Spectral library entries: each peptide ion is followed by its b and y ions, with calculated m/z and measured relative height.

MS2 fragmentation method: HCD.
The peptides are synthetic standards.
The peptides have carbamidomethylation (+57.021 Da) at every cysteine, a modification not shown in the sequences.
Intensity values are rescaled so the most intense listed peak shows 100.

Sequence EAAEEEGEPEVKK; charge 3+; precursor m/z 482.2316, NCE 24
<pre>
147.113 = 7 "y1"
201.087 = 56 "b2"
272.124 = 3 "b3"
275.208 = 6 "y2"
300.689 = 56 "y5 2+"
374.276 = 7 "y3"
393.721 = 32 "y7 2+"
401.167 = 2 "b4"
458.243 = 42 "y8 2+"
503.319 = 3 "y4"
522.764 = 100 "y9 2+"
530.209 = 2 "b5"
587.285 = 73 "y10 2+"
600.372 = 53 "y5"
622.804 = 76 "y11 2+"
658.322 = 8 "y12 2+"
716.273 = 3 "b7"
729.414 = 1 "y6"
786.436 = 11 "y7"
915.478 = 4 "y8"
1044.521 = 2 "y9"
</pre>

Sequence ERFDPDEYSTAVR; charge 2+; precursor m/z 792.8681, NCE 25
<pre>
175.119 = 17 "y1"
286.151 = 4 "b2"
433.219 = 2 "b3"
533.304 = 2 "y5"
548.246 = 100 "b4"
696.367 = 10 "y6"
728.347 = 28 "y12 2+"
760.326 = 15 "b6"
825.410 = 25 "y7"
889.369 = 7 "b7"
1037.490 = 93 "y9"
1152.517 = 3 "y10"
1299.585 = 5 "y11"
1410.617 = 8 "b12"
</pre>

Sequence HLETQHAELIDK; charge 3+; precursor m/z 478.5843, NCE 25
<pre>
147.113 = 38 "y1"
251.150 = 39 "b2"
262.140 = 30 "y2"
373.683 = 71 "b6 2+"
375.224 = 8 "y3"
380.193 = 5 "b3"
409.201 = 43 "b7 2+"
413.227 = 39 "y7 2+"
473.723 = 68 "b8 2+"
481.241 = 7 "b4"
488.308 = 12 "y4"
527.780 = 16 "y9 2+"
530.265 = 92 "b9 2+"
586.807 = 21 "b10 2+"
592.301 = 54 "y10 2+"
609.299 = 48 "b5"
617.350 = 31 "y5"
644.320 = 100 "b11 2+"
648.843 = 73 "y11 2+"
688.388 = 62 "y6"
746.358 = 2 "b6"
817.395 = 2 "b7"
825.446 = 18 "y7"
</pre>

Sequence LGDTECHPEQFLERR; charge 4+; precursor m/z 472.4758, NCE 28
<pre>
166.114 = 10 "y2 2+"
171.113 = 7 "b2"
175.119 = 4 "y1"
286.140 = 1 "b3"
331.220 = 2 "y2"
358.861 = 3 "y8 3+"
404.548 = 2 "y9 3+"
424.741 = 5 "y6 2+"
457.891 = 7 "y10 3+"
460.263 = 1 "y3"
500.905 = 3 "y11 3+"
534.588 = 41 "y12 3+"
537.788 = 61 "y8 2+"
572.930 = 34 "y13 3+"
591.937 = 100 "y14 3+"
606.318 = 28 "y9 2+"
686.333 = 39 "y10 2+"
750.854 = 24 "y11 2+"
801.378 = 16 "y12 2+"
</pre>

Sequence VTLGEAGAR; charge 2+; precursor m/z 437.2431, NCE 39
<pre>
175.119 = 27 "y1"
201.123 = 20 "b2"
246.156 = 2 "y2"
303.178 = 9 "y3"
374.215 = 51 "y4"
503.257 = 13 "y5"
560.279 = 100 "y6"
673.363 = 70 "y7"
774.410 = 27 "y8"
</pre>

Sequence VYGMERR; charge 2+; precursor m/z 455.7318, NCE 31
<pre>
175.119 = 63 "y1"
263.139 = 22 "b2"
296.155 = 3 "y4 2+"
320.160 = 18 "b3"
324.666 = 22 "y5 2+"
331.220 = 39 "y2"
406.198 = 100 "y6 2+"
451.201 = 3 "b4"
460.263 = 5 "y3"
580.244 = 6 "b5"
591.303 = 4 "y4"
648.325 = 56 "y5"
736.345 = 14 "b6"
811.388 = 23 "y6"
</pre>

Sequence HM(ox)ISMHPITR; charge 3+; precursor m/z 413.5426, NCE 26
<pre>
175.119 = 5 "y1"
243.655 = 51 "y4 2+"
276.167 = 9 "y2"
285.102 = 8 "b2"
312.185 = 7 "y5 2+"
377.162 = 10 "b6 2+"
377.705 = 1 "y6 2+"
389.251 = 13 "y3"
398.186 = 3 "b3"
421.221 = 5 "y7 2+"
477.763 = 7 "y8 2+"
485.218 = 7 "b4"
486.303 = 100 "y4"
551.281 = 5 "y9 2+"
616.258 = 21 "b5"
623.362 = 6 "y5"
753.317 = 4 "b6"
841.435 = 5 "y7"
</pre>

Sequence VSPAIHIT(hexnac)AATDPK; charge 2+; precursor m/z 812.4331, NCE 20
<pre>
244.166 = 100 "y2"
468.282 = 14 "b5"
578.796 = 5 "y9 2+"
605.341 = 5 "b6"
718.425 = 10 "b7"
719.383 = 64 "y12 2+"
762.899 = 3 "y13 2+"
906.441 = 9 "y7"
1019.526 = 4 "y8"
1156.584 = 20 "y9"
1380.701 = 54 "b12"
</pre>

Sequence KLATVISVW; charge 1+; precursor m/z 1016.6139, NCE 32
<pre>
205.097 = 23 "y1"
313.223 = 20 "b3"
414.271 = 19 "b4"
513.340 = 100 "b5"
626.424 = 95 "b6"
713.456 = 58 "b7"
812.524 = 84 "b8"
</pre>

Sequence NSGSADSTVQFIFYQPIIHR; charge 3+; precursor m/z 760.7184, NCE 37
<pre>
175.119 = 36 "y1"
202.082 = 37 "b2"
259.104 = 9 "b3"
312.178 = 20 "y2"
318.203 = 6 "y5 2+"
346.136 = 5 "b4"
425.262 = 15 "y3"
532.200 = 2 "b6"
538.346 = 5 "y4"
619.232 = 2 "b7"
635.399 = 100 "y5"
720.279 = 2 "b8"
763.457 = 26 "y6"
926.521 = 45 "y7"
947.406 = 3 "b10"
1073.589 = 80 "y8"
1094.475 = 3 "b11"
1186.673 = 30 "y9"
1333.742 = 21 "y10"
1461.800 = 15 "y11"
1560.869 = 3 "y12"
</pre>